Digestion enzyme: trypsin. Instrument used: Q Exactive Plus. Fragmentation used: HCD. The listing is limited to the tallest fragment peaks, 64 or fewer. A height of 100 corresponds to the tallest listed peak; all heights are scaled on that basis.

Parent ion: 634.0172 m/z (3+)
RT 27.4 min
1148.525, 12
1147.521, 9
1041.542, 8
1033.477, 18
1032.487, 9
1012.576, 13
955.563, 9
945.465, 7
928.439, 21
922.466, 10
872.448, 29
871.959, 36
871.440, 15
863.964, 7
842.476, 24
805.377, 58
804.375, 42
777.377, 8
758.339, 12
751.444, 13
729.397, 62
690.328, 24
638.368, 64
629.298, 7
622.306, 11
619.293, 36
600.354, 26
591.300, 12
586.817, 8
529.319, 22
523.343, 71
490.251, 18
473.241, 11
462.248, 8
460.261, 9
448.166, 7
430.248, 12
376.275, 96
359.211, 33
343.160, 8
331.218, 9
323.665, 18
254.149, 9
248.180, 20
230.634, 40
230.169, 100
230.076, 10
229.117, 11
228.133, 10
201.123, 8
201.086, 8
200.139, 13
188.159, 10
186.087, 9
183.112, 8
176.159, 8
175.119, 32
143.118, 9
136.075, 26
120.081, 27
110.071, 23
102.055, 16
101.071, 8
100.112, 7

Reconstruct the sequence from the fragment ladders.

The precursor sits at m/z 634.0172 with charge 3+, so the neutral mass is 1899.030 Da.

The y ions, taken from the C-terminus, build up from water plus a proton (19.018):
y1 175.119: +156.101 = R
y3 460.261: +285.142 = a mass that would fit E + R, or V + W
y ion 945.465: +485.204 = an unread stretch
The gap from the last y ion to the whole peptide (MH+) is 954.57, which corresponds to an unread stretch

Reading the b ions from the N-terminus, with a proton (1.007) as the start:
b1 359.211: +358.204 = E with the terminal +229.16
b2 430.248: +71.037 = A
b3 529.319: +99.071 = V
b4 600.354: +71.035 = A
b5 729.397: +129.043 = E
b6 842.476: +113.079 = L/I
b7 955.563: +113.087 = L/I
b8 1012.576: +57.013 = G

Between the cleavages of b 1012.576 and y 460.261, by the precursor mass: 428.21 = an unread stretch

Together the steps give [TMT6plex]-EAVAELLG(428.21 Da)(285.142 Da)R, with each open stretch written as its mass. I and L are not distinguished.

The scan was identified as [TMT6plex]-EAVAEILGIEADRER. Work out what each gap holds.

428.21: IEAD, 428.191 by calculation
285.142: RE, 285.144 by calculation
The peptide's calculated mass is 1899.026 Da.

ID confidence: near certain, 99%
Assigned peaks:
ion	m/z
imm E	102.055
y1	175.119
cleaved tag	230.169
y3^2	230.634
y5^2	323.665
a1	331.218
b1	359.211
b2	430.248
y3	460.261
y8^2	473.241
b3	529.319
b4	600.354
y5-NH3	629.298
b5	729.397
y6-NH3	758.339
b6	842.476
y8-NH3	928.439
y8	945.465
b7	955.563
b8	1012.576
y9-NH3	1041.542
Probable second peptide in the scan: [TMT6plex]-EMEANLDNIDFK[TMT6plex]/3 at m/z 633.00, with y1 376.275, b2 490.251, y2 523.343, b3 619.293, y3 638.368, b4 690.328, b5 804.375, b7 1032.487